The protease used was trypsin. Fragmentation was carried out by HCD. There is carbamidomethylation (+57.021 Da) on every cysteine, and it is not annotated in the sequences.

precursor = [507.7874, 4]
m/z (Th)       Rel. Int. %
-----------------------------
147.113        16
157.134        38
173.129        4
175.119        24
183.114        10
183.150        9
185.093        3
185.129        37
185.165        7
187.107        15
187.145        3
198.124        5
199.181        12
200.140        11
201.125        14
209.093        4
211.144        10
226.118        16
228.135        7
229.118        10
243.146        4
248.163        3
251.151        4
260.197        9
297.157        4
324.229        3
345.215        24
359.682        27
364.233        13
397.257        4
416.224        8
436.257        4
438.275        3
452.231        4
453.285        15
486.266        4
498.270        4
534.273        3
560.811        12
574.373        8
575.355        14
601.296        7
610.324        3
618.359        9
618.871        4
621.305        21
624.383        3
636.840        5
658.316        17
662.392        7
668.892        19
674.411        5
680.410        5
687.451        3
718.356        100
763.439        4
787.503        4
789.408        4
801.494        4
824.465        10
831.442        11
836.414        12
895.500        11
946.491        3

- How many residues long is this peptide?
  A total of 18 residues.

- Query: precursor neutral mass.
  The value is 2027.120 Da, the product of (m/z − 1.00728) and 4.

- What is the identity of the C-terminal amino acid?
  K = lysine.

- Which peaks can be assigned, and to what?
  147.113 (y1 +K); 260.197 (y2 +L); 397.257 (y3 +H); 624.383 (y5 +LN); 824.465 (y7 +AE); 895.500 (y8 +A); 560.811 (y10++ +PQ); 243.146 (b2 +NK); 453.285 (b4 +PI); 680.410 (b6 +IN); 226.118 (b2-NH3); 436.257 (b4-NH3)

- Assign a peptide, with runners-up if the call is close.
  NKPIINIDPQAAELNHLK (confidence 99%)

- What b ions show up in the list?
  b2, b4 and b6.

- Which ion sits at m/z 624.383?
  The identity of the m/z 624.383 peak is y5: the last 5 residues (LNHLK), charge 1+.